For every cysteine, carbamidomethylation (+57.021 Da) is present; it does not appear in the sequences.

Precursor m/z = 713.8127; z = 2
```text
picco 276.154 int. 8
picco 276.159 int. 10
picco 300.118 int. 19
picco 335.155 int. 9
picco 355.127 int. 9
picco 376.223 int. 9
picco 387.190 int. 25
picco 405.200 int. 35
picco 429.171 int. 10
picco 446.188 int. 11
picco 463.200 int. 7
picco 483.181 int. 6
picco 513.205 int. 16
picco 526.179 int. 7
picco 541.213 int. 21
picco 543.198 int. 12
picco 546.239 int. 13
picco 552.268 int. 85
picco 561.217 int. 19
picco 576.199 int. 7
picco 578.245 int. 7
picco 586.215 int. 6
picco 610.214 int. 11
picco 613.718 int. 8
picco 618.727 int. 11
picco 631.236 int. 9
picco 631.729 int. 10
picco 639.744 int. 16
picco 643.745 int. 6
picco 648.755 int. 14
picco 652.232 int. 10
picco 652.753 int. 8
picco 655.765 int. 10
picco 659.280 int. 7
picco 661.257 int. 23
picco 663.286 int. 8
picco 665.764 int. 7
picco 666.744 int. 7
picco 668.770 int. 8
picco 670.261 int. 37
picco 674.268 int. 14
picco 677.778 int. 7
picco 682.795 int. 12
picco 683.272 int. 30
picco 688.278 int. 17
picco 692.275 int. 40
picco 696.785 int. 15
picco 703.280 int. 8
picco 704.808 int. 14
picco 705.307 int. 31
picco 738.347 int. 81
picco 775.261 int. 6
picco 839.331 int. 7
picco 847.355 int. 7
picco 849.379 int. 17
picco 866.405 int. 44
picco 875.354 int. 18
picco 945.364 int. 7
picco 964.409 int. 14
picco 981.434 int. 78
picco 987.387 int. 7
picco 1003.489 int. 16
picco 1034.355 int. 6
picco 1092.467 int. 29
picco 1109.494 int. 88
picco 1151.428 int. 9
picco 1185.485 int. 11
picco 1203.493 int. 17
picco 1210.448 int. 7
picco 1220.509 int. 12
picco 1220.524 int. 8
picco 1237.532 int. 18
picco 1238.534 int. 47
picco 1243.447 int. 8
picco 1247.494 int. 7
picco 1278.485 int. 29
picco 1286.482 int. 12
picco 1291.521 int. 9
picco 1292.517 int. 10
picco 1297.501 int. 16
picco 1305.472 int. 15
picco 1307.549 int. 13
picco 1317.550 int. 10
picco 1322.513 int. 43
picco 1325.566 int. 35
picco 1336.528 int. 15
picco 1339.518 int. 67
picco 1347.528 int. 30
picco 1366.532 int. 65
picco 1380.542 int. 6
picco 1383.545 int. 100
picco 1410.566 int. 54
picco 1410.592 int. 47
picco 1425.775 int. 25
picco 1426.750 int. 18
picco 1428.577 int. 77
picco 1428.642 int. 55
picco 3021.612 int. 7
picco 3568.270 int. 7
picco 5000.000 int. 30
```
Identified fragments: y2+ 276.15; y3+ 405.20; y4+ 552.27; y5+ 738.35; y6+ 866.41; y7+ 981.43; y8+ 1109.49; y9+ 1238.53; y10+ 1325.57; y10++ 663.29; b4+ 446.19; b5+ 561.22; b7+ 875.35; y3-H2O+ 387.19; y6-NH3+ 849.38; y7-NH3+ 964.41; y8-NH3+ 1092.47; y8-H2O++ 546.24; y9-H2O+ 1220.52; y10-H2O+ 1307.55; b3-H2O+ 300.12; a7+ 847.36; prec-H2O++ 704.81; internal-WFE 463.20
Hits:
  TSEQDQWFEEK (confident)
Monoisotopic mass: 1425.6048 Da
Mass error: +4.2 ppm
Explained intensity: 34%
Backbone bonds with an ion: 9 of 10
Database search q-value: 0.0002
Residues the ladder does not order: E10-K11

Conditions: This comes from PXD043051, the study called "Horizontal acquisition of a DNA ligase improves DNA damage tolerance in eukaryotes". The sample was prepared from Adineta vaga. Sample conditions: material: whole animal soluble protein extract. The enzyme used for digestion was trypsin. Data acquired on timsTOF Pro.